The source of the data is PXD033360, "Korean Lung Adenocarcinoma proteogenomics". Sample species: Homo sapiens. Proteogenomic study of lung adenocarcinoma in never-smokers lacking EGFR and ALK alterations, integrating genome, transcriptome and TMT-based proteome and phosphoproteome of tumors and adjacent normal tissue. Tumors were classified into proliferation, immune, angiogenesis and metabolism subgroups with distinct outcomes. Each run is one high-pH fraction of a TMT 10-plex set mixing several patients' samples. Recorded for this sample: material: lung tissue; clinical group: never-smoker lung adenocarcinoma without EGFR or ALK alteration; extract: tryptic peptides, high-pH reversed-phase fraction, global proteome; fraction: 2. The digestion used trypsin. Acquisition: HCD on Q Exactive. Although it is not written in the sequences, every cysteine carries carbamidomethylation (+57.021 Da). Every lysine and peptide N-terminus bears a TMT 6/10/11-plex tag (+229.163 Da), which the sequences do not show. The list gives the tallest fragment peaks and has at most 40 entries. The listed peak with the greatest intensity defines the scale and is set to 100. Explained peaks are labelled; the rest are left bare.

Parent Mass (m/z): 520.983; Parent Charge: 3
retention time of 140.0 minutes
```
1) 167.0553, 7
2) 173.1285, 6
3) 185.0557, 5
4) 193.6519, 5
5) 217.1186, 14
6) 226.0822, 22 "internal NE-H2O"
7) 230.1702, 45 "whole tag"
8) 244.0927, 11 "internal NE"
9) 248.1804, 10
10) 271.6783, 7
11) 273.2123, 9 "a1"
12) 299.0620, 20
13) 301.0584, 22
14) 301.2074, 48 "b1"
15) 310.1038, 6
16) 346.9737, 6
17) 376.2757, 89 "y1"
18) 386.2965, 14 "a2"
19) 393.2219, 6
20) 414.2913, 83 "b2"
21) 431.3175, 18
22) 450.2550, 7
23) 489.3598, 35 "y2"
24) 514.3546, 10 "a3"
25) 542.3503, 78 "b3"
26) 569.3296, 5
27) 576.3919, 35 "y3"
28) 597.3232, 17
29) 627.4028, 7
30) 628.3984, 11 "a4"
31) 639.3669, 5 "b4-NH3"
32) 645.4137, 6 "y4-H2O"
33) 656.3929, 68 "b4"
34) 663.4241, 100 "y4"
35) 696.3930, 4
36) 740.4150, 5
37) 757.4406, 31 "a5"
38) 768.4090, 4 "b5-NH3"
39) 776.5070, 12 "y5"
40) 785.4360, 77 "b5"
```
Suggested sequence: AIQNEISSLK [confident, 99%]
Molecular formula: C63[13C]8H123N15[15N]2O21 | Theoretical neutral mass: 1559.9289 Da | Taxon: Homo sapiens | Precursor neutral mass: 1559.927 Da | Order not fixed by the main ion series: none